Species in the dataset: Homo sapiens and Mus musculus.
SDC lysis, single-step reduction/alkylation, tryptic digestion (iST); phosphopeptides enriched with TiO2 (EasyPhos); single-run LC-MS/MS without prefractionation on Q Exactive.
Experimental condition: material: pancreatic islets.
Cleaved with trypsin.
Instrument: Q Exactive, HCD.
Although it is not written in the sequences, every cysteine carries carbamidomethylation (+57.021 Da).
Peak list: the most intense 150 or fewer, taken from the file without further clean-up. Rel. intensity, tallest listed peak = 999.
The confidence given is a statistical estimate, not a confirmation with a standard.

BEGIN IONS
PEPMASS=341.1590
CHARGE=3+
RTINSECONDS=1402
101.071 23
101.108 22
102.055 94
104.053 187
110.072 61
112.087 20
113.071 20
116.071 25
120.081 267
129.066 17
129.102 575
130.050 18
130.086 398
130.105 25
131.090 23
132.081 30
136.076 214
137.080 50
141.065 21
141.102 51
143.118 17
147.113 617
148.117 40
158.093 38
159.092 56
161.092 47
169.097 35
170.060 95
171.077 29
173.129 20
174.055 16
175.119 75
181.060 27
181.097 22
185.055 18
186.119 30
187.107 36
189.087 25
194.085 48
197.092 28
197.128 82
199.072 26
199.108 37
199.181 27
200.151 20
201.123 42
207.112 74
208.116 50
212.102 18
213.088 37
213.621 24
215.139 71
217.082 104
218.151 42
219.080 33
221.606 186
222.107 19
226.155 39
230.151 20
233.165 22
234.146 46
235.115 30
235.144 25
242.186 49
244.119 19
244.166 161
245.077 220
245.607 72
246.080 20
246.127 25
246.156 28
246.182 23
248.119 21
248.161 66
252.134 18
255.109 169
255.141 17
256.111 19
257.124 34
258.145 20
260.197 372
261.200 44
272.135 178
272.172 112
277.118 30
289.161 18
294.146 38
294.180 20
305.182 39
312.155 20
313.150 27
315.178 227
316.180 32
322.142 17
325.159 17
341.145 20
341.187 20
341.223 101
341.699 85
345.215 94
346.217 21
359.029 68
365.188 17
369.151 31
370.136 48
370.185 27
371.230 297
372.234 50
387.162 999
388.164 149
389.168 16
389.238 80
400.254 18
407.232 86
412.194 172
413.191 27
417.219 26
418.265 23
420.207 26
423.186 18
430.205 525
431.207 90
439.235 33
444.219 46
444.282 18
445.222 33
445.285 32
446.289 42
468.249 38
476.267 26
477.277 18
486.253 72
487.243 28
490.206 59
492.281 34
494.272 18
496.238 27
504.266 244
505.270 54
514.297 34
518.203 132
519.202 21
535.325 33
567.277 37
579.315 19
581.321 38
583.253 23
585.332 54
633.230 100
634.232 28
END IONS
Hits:
- DRDMDELK, 99%
Modified residues: none; Formula: C40H68N12O17S; Calculated mass: 1020.4546 Da; Precursor error: +0.5 ppm; Bonds covered: 6 of 7; Source protein: Sodium/potassium-transporting ATPase subunit alpha-1 (ATP1A1, P05023); Protein positions: 29-36; Protein's organism: Homo sapiens; Observed mass: 1020.455 Da; Residues the ladder does not order: D1-R2
Fragment matches: 101.108 = immonium K; 102.055 = immonium E; 104.053 = immonium M; 112.087 = immonium R-NH3; 129.102 = y1-H2O; 130.086 = y1-NH3; 130.105 = y1-H2O M+1; 131.090 = y1-NH3 M+1; 147.113 = y1; 148.117 = y1 M+1; 186.119 = y3-H2O++; 194.085 = b3++; 217.082 = DE-CO internal; 242.186 = y2-H2O; 245.077 = DE internal; 246.080 = DE internal M+1; 255.109 = b2-NH3; 256.111 = b2-NH3 M+1; 260.197 = y2; 261.200 = y2 M+1; 272.135 = b2; 369.151 = b3-H2O; 370.136 = b3-NH3; 371.230 = y3-H2O; 372.234 = y3-H2O M+1; 387.162 = b3; 388.164 = b3 M+1; 389.168 = b3 M+2; 389.238 = y3; 486.253 = y4-H2O; 487.243 = y4-NH3; 490.206 = a4; 504.266 = y4; 505.270 = y4 M+1; 518.203 = b4; 519.202 = b4 M+1; 633.230 = b5; 634.232 = b5 M+1